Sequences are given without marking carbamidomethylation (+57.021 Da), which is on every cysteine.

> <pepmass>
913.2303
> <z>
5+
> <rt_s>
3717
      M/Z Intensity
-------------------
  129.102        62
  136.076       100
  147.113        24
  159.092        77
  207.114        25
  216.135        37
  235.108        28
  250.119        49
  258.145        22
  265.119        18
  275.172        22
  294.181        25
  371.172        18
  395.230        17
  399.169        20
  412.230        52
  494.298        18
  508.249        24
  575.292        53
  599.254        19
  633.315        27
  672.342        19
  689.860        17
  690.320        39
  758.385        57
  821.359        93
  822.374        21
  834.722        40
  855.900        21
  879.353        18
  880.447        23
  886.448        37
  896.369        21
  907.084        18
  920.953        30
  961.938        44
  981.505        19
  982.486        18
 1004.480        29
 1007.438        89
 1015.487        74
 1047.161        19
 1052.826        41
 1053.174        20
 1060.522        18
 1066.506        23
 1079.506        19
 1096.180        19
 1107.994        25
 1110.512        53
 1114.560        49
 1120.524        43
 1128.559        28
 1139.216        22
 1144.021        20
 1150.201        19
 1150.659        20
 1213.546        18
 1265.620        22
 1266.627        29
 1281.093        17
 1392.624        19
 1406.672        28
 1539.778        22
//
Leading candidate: KLNECLQEVYEPDWPGRDEANKIAENNDLLWMDYHQK at M+1 [85%]
Modified residues: only the fixed ones
Chemical formula: C200H298N54O65S2
Monoisotopic mass: 4560.1114 Da
Backbone bonds with an ion: 14 of 36
Source protein: Myc box-dependent-interacting protein 1 (BIN1, O00499)
Neutral mass: 4561.115 Da (M+1 peak)
Stretches of unproven order: K1-L6, Y10-E11, P12-A20, N21-L29
Annotated peaks: 147.11 y1, 275.17 y2, 412.23 y3, 575.29 y4, 690.32 y5, 821.36 y6, 1007.44 y7, 1120.52 y8, 1066.51 y17++, 758.39 b6, 886.45 b7, 1015.49 b8, 508.25 b8++, 1114.56 b9, 1406.67 b11, 129.10 y1-H2O, 258.15 y2-NH3, 399.17 internal-PDW, 136.08 immonium Y, 159.09 immonium W

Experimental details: The sample derives from Homo sapiens. Sample conditions: clinical group: histologically normal; time: fetal; material: ovary; extract: basic reversed-phase peptide fractionation; method: basic reversed-phase fractionation, LTQ Orbitrap Elite; fraction: 24. Digestion protease: trypsin. Fragmentation by HCD.